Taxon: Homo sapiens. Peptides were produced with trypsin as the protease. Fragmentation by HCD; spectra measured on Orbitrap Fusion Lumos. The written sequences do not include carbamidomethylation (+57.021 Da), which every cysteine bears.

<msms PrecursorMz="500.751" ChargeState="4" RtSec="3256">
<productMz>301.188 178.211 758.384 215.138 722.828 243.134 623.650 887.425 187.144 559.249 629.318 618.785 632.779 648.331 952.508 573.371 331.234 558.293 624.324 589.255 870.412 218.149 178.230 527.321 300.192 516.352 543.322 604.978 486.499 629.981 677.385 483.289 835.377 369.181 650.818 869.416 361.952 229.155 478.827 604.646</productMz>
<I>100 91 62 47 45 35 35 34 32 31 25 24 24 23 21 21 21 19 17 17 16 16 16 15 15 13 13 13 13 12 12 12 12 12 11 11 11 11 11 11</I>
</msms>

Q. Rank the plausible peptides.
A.
#1 MWRDDREQFYK(+114.04)IAK, 0.99

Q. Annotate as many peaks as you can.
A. 218.149 is y2 | 331.234 is y3 | 559.249 is b8^2 | 573.371 is y4 | 589.255 is b4 | 623.650 is y13^3 | 632.779 is b9^2 | 835.377 is b11^2

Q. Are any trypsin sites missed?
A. It contains 2, located after R3 and R6.

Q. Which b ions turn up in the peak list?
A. b4, b8, b9 and b11.

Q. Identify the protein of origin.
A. Ubiquitin-conjugating enzyme E2 G2 (UBE2G2, P60604), residues 143 to 156.